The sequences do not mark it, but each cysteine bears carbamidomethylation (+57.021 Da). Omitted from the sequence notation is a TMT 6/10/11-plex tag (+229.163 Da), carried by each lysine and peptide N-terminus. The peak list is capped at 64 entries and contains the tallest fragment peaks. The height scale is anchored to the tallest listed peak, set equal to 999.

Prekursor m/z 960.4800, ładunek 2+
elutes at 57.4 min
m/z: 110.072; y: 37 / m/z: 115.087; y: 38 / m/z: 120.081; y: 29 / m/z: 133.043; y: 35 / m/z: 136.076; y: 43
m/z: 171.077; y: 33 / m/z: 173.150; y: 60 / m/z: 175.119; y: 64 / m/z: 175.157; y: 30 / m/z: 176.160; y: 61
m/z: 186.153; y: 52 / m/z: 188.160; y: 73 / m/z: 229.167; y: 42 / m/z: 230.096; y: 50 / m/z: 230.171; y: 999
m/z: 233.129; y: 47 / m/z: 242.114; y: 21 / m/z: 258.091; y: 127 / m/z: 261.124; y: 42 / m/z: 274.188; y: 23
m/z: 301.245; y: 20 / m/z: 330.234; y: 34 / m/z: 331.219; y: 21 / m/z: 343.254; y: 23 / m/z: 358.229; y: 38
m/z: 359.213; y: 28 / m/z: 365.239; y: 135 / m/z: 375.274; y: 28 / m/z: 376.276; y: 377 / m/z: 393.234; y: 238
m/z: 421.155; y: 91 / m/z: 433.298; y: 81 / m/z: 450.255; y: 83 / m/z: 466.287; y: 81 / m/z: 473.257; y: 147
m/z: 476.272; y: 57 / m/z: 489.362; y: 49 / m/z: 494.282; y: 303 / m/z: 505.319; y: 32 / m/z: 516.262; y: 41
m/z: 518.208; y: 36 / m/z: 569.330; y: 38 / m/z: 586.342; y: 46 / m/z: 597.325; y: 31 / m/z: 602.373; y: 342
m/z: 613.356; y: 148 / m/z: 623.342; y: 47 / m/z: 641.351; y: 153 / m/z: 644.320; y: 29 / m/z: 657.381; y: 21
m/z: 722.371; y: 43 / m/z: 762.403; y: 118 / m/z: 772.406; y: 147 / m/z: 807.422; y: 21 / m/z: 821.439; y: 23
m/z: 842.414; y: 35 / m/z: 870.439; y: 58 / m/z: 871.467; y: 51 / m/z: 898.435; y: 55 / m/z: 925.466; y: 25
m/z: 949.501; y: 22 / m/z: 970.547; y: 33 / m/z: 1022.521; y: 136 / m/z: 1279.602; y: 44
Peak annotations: 376.276 y1 +K; 505.319 y2 +E; 602.373 y3 +P; 762.403 y4 +C; 925.466 y5 +Y; 1022.521 y6 +P; 1279.602 y8 +PC; 393.234 b1 +Y; 494.282 b2 +T; 641.351 b3 +F; 898.435 b5 +PC; 476.272 b2-18; 623.342 b3-18; 365.239 a1; 466.287 a2; 613.356 a3; 870.439 a5; 230.096 internal-PC-28; 233.129 internal-PY-28; 258.091 internal-PC; 261.124 internal-PY; 421.155 internal-CPY; 518.208 internal-PCPY; 120.081 imm(F); 133.043 imm(C(cam)); 136.076 imm(Y); 230.171 cleaved tag
Proposed sequence: YTFPCPYCPEK
Reliability: secure
Chemical formula: C83[13C]8H132N16[15N]2O23S2; Intensity explained: 70%; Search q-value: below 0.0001; Species: Mus musculus

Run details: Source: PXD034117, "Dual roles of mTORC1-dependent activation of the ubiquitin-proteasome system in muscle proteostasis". Species sampled: Mus musculus. The sample: material: skeletal muscle. Proteolysis: trypsin. Spectrometer: Q Exactive HF.